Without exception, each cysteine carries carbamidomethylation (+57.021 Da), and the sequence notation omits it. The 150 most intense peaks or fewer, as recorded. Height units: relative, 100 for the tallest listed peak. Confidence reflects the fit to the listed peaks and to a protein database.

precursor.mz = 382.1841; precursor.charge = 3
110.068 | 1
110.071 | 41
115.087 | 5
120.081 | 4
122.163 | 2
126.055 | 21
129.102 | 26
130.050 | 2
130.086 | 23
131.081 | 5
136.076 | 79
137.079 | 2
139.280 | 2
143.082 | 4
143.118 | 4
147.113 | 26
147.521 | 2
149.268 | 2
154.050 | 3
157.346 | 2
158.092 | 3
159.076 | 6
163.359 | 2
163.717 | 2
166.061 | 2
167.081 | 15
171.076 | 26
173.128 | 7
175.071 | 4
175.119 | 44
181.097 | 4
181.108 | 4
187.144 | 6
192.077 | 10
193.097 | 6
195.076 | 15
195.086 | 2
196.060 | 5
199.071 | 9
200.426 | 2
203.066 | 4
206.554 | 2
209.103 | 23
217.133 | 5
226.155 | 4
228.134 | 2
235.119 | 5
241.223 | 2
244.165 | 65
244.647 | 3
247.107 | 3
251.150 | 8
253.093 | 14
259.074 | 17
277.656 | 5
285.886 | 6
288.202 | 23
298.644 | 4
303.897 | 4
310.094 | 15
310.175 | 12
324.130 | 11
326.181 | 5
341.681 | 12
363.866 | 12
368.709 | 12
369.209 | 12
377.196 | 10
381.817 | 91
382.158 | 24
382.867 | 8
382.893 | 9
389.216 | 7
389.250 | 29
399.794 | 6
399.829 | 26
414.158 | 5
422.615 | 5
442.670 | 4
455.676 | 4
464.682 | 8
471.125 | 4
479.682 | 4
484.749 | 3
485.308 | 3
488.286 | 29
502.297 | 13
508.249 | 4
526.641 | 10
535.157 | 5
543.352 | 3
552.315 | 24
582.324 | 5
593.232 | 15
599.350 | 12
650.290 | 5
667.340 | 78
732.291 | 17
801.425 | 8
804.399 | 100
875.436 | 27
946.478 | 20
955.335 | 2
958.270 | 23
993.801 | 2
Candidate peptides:
* ES(-h2o)AAHDYTLR	80%
* E(-h2o)SAAHDYTLR	5%
Source protein: Tyrosine-protein phosphatase non-receptor type 11 (PTPN11, Q06124)
Protein's organism: Homo sapiens
Fragment ions under the best match: y6 804.399, Imm-Y 136.076, y5 667.340, y1 175.119, Imm-H 110.071, y3 389.250, y7 875.436, a2 171.076, y4 552.315, y2 288.202, int. AH 209.103, y8 946.478, b6 593.232, int. HD 253.093, int. AHD 324.130, b2 199.071, int. AA-CO 115.087, y9++ 508.249, int. AH-CO 181.108, int. AA 143.082, y1-NH3 158.092, Imm-Y iso1 137.079

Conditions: Material from Homo sapiens was analysed. Recorded for this sample: strain: Jurkat T cells with Raji B cells; material: cell lysate; extract: Strep-Tactin affinity purification of PD-1 complexes. Cleaved with trypsin. These spectra were measured on Orbitrap Fusion Lumos. The peak lists were processed by MaxQuant, which moves fragments of known charge to their 1+ m/z.